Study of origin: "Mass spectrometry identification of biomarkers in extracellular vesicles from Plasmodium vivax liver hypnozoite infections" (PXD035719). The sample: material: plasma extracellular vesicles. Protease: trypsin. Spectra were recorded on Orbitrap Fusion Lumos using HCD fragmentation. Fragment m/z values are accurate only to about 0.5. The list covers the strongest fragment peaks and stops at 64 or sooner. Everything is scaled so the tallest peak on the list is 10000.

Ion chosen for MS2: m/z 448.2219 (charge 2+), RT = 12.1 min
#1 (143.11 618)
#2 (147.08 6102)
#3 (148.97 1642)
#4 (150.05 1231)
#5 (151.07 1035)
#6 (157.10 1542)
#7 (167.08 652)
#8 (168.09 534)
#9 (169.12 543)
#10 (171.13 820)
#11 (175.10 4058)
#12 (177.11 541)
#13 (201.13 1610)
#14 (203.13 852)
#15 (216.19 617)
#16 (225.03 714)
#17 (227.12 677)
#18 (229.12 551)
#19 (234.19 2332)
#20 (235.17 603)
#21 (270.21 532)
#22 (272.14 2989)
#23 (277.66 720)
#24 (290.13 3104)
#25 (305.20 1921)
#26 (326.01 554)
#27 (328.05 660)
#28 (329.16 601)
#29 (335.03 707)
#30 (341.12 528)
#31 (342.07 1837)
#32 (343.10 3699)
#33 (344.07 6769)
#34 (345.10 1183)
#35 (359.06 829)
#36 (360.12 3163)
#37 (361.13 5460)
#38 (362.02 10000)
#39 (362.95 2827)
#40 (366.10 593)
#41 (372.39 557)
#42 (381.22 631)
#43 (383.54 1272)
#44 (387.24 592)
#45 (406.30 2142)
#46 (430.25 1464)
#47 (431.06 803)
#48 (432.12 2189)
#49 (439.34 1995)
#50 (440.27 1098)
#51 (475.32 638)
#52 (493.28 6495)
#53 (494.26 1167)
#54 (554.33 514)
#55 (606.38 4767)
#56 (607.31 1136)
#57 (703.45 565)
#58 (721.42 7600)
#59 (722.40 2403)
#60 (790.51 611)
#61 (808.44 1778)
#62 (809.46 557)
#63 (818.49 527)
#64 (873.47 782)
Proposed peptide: SSDLSTASK [0.99]
Modifications: none; Formula: C35H62N10O17; Calculated monoisotopic mass: 894.4294 Da; Matched intensity: 51%; Backbone bonds with an ion: 7 of 8; Cleavage: one end was not made by the enzyme
Identified fragments:
#1 (143.11 618) = ?
#2 (147.08 6102) = a2 or y1
#3 (148.97 1642) = ?
#4 (150.05 1231) = ?
#5 (151.07 1035) = ?
#6 (157.10 1542) = b2-H2O
#7 (167.08 652) = ?
#8 (168.09 534) = ?
#9 (169.12 543) = ?
#10 (171.13 820) = ?
#11 (175.10 4058) = b2
#12 (177.11 541) = ?
#13 (201.13 1610) = ?
#14 (203.13 852) = ?
#15 (216.19 617) = y2-H2O
#16 (225.03 714) = ?
#17 (227.12 677) = ?
#18 (229.12 551) = ?
#19 (234.19 2332) = y2
#20 (235.17 603) = ?
#21 (270.21 532) = ?
#22 (272.14 2989) = b3-H2O
#23 (277.66 720) = ?
#24 (290.13 3104) = b3
#25 (305.20 1921) = y3
#26 (326.01 554) = ?
#27 (328.05 660) = ?
#28 (329.16 601) = ?
#29 (335.03 707) = ?
#30 (341.12 528) = ?
#31 (342.07 1837) = ?
#32 (343.10 3699) = ?
#33 (344.07 6769) = ?
#34 (345.10 1183) = ?
#35 (359.06 829) = ?
#36 (360.12 3163) = ?
#37 (361.13 5460) = y7²⁺
#38 (362.02 10000) = ?
#39 (362.95 2827) = ?
#40 (366.10 593) = ?
#41 (372.39 557) = ?
#42 (381.22 631) = ?
#43 (383.54 1272) = ?
#44 (387.24 592) = ?
#45 (406.30 2142) = y4
#46 (430.25 1464) = ?
#47 (431.06 803) = ?
#48 (432.12 2189) = ?
#49 (439.34 1995) = parent-H2O²⁺
#50 (440.27 1098) = ?
#51 (475.32 638) = y5-H2O
#52 (493.28 6495) = y5
#53 (494.26 1167) = y5+i
#54 (554.33 514) = ?
#55 (606.38 4767) = y6
#56 (607.31 1136) = y6+i
#57 (703.45 565) = y7-H2O
#58 (721.42 7600) = y7
#59 (722.40 2403) = y7+i
#60 (790.51 611) = y8-H2O
#61 (808.44 1778) = y8
#62 (809.46 557) = y8+i
#63 (818.49 527) = ?
#64 (873.47 782) = ?